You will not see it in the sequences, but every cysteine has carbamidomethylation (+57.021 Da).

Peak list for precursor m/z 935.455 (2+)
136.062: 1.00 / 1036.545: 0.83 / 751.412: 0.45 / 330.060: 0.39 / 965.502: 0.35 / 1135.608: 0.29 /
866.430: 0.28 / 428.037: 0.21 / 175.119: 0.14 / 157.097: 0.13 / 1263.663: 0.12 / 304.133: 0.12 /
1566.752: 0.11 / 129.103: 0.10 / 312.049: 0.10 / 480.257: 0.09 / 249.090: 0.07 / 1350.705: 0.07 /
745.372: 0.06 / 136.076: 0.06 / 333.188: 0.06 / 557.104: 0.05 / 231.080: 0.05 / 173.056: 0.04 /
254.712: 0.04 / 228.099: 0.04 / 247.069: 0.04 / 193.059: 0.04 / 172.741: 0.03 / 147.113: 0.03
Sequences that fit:
  GVM(+15.99)TDSGAVAVDTGIFTGR - 0.99
Theoretical neutral mass: 1868.8938 Da
Matched intensity: 59%
Bonds covered: 12 of 18
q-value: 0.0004
Order not shown by the fragments: G1-V2, T4-D5, G7-A8, T13-I15, T17-G18
Assignments:
m/z 1036.545: y(10)+
m/z 751.412: y(7)+
m/z 965.502: y(9)+
m/z 1135.608: y(11)+
m/z 866.430: y(8)+
m/z 175.119: y(1)+
m/z 157.097: b(2)+
m/z 1263.663: y(13)+
m/z 304.133: b(3)+
m/z 129.103: a(2)+
m/z 480.257: y(4)+
m/z 249.090: int(M(+15.99)T)
m/z 1350.705: y(14)+
m/z 333.188: y(3)+
m/z 231.080: int(M(+15.99)T-H2O)

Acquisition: The digestion used trypsin.